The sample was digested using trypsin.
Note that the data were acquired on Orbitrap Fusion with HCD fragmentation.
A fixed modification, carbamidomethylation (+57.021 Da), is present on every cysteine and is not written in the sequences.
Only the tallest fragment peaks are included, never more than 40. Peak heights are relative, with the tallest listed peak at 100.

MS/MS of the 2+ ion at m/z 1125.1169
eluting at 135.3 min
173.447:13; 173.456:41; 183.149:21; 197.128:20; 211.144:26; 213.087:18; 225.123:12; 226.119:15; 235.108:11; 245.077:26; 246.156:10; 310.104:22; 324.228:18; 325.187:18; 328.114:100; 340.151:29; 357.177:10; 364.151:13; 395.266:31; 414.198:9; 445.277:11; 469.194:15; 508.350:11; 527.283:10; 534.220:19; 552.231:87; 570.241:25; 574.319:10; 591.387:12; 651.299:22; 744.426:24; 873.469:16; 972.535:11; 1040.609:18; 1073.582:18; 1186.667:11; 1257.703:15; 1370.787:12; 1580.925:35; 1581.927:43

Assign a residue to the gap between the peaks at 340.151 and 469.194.
They sit 129.043 apart, and that matches glutamate (E) (residue mass 129.043).

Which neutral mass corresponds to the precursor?
By the relation M = (m/z − 1.00728) × 2, M is 2248.219 Da.

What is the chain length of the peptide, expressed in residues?
It has 21 residues.

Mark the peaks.
183.15 → PI-CO internal
197.13 → a2
211.14 → PI internal
225.12 → b2
245.08 → DE internal
324.23 → PII internal
340.15 → b3
357.18 → LEN internal
395.27 → PIIA internal
414.20 → GLEN internal
445.28 → y4
469.19 → b4
508.35 → PIIAL internal
552.23 → b5-H2O
570.24 → b5
574.32 → y5
651.30 → b6-H2O
744.43 → y7
873.47 → y8
972.54 → y9
1073.58 → y10
1186.67 → y11
1257.70 → y12
1370.79 → y13
1580.93 → y15
1581.93 → y15 isotope

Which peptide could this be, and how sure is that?
(-17.03)-QIDETVPIIALTVEGLENIAK 0.99

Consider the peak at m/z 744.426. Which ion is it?
You are looking at y7 at m/z 744.426, which corresponds to the last 7 residues (GLENIAK), charge 1+.

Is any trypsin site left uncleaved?
No site was missed.

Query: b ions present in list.
b2, b3, b4 and b5.